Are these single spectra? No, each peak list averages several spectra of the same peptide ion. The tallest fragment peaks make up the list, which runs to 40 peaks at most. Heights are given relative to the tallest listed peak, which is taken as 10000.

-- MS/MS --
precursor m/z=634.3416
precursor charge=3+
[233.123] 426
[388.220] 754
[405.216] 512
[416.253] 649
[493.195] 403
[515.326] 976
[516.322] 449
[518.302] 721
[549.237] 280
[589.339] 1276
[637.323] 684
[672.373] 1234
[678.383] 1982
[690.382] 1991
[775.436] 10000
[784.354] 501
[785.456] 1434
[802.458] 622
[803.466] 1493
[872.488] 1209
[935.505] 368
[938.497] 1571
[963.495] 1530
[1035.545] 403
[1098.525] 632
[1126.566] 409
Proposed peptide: PAHVLATLC(cam)YPYVQLR
Confidence: 99%
Monoisotopic mass: 1900.0029 Da | Order not shown by the fragments: P1-V4, Q14-R16
Marked peaks: y3 = 416.253, y4 = 515.326, y5 = 678.383, y6 = 775.436, y6++ = 388.220, y7 = 938.497, y8 = 1098.525, b4 = 405.216, b5 = 518.302, b6 = 589.339, b7 = 690.382, b8 = 803.466, b9 = 963.495, b10 = 1126.566, b7-H2O = 672.373, b8-H2O = 785.456, a9 = 935.505, y4 iso1 = 516.322

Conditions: Species of origin: Zea mays. Ion dissociation was performed by CID.